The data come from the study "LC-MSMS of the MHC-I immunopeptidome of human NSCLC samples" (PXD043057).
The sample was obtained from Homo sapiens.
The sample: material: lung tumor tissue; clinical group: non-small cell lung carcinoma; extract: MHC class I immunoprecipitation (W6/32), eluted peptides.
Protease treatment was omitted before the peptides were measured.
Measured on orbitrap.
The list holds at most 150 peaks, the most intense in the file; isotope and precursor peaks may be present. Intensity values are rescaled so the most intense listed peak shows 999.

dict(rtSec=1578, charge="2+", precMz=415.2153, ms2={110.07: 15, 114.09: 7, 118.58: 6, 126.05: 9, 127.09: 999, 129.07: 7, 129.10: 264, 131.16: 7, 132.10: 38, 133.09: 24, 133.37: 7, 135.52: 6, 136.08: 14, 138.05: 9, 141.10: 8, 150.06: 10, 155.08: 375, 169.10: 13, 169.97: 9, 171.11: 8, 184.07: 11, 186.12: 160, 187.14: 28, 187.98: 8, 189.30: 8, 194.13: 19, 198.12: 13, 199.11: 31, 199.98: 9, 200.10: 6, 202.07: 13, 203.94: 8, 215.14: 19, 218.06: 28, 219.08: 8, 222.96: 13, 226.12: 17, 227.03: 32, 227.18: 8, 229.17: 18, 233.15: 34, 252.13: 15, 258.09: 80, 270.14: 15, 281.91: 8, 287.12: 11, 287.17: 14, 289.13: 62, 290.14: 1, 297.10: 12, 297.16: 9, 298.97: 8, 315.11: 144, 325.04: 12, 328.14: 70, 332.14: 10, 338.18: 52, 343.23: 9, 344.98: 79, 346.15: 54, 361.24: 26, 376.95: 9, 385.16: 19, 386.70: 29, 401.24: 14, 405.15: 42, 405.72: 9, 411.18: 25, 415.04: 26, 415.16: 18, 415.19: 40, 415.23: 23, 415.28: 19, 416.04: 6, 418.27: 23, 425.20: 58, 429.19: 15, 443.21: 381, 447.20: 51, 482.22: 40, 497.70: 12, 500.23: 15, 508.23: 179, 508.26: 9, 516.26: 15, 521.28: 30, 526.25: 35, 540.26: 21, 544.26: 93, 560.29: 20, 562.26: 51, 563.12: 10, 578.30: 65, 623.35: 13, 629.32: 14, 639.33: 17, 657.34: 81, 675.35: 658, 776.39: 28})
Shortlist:
- GPPGCGKTL (near certain)
Modifications: none
Elemental formula: C35H60N10O11S
Monoisotopic mass: 828.4164 Da
Precursor mass error: -0.4 ppm
Explained intensity: 67%
Identified fragments: 132.10: y1 | 233.15: y2 | 361.24: y3 | 418.27: y4 | 521.28: y5 | 578.30: y6 | 675.35: y7 | 338.18: y7^2 | 386.70: y8^2 | 155.08: b2 | 252.13: b3 | 114.09: y1-H2O | 215.14: y2-H2O | 343.23: y3-H2O | 401.24: y4-NH3 | 560.29: y6-H2O | 657.34: y7-H2O | 127.09: a2 | 186.12: int. GK | 218.06: int. GCG | 258.09: int. PGC | 287.17: int. GKT | 289.13: int. CGK | 315.11: int. PGCG | 346.15: int. GCGK | 443.21: int. PGCGK | 540.26: int. PPGCGK | 544.26: int. PGCGKT | 290.14: int. CGK 13C